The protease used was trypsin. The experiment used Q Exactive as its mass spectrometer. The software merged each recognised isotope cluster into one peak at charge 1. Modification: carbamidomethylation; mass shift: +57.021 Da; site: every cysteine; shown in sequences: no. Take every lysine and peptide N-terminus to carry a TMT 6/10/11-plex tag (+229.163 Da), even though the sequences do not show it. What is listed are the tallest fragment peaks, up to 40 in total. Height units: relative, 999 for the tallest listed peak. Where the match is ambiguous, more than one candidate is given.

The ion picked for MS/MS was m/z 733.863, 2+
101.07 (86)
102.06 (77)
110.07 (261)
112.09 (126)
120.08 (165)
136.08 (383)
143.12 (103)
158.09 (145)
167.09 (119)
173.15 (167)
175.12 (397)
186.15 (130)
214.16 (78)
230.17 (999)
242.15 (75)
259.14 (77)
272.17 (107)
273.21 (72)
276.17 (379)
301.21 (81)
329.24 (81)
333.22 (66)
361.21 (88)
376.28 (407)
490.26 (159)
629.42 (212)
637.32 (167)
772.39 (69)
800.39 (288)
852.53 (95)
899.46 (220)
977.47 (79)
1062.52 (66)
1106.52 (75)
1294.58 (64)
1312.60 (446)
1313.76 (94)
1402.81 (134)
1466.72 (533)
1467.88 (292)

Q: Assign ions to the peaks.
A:
102.06  immonium E
112.09  immonium R-NH3
120.08  immonium F
136.08  immonium Y
158.09  y1-NH3
175.12  y1
230.17  whole tag
259.14  y2-NH3
276.17  y2
333.22  a1
361.21  b1
490.26  b2
637.32  b3
772.39  a4
800.39  b4
899.46  b5
977.47  y7
1062.52  b6
1106.52  y8
1466.72  p

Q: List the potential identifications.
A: MEFYVYETR [almost certain]